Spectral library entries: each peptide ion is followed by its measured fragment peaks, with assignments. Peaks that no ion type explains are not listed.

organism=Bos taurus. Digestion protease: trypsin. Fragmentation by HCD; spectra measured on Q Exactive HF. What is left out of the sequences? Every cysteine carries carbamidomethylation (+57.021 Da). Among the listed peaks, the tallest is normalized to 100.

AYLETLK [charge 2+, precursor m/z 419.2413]
```text
mz:129.102 int:34 "y1-H2O+"
mz:130.086 int:20 "y1-NH3+"
mz:136.076 int:100 "Y immonium"
mz:147.113 int:55 "y1+"
mz:207.112 int:100 "a2+"
mz:235.108 int:41 "b2+"
mz:260.198 int:26 "y2+"
mz:361.243 int:17 "y3+"
mz:490.284 int:20 "y4+"
mz:603.370 int:61 "y5+"
```
Chance of being right: 0.99